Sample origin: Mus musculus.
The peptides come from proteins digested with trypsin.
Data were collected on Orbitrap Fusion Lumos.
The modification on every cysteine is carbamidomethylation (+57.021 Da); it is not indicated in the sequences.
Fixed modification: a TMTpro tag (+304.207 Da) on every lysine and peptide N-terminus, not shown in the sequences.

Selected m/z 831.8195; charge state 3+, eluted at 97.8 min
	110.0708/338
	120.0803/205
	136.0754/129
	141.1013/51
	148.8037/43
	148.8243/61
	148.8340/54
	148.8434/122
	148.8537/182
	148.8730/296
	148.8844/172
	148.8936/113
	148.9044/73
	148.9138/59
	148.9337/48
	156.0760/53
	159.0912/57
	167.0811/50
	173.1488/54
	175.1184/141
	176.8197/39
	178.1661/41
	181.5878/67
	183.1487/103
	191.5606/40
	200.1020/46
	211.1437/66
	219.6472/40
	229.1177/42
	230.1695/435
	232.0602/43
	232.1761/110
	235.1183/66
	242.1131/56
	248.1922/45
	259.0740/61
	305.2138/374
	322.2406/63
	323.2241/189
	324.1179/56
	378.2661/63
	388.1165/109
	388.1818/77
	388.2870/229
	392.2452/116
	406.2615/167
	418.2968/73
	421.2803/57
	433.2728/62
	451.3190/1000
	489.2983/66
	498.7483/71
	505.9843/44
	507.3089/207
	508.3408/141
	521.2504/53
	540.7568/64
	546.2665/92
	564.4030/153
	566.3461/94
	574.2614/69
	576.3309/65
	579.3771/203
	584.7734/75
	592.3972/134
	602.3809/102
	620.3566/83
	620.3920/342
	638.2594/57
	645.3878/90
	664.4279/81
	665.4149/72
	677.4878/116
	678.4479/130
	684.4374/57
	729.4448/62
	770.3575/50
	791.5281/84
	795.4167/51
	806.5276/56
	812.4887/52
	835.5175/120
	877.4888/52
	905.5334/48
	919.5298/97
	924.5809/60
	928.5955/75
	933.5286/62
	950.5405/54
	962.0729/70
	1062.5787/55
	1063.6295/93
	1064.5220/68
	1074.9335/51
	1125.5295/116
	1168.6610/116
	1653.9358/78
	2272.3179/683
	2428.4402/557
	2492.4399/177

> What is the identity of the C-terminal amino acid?
That is lysine (K).

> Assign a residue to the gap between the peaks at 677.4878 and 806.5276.
The difference is 129.0398, which corresponds to glutamate (E), residue mass 129.0426.

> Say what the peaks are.
451.3190 y1 +K
564.4030 y2 +L
677.4878 y3 +L
806.5276 y4 +E
684.4374 y6 2+ +KE
406.2615 b1 +T
507.3089 b2 +T
620.3920 b3 +L
489.2983 b2-H2O
602.3809 b3-H2O
1062.5787 b7-CH4SO
378.2661 a1
592.3972 a3
120.0803 F immonium
305.2138 whole tag

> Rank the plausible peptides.
TTLPM(+15.99)FDKEELLK [99%]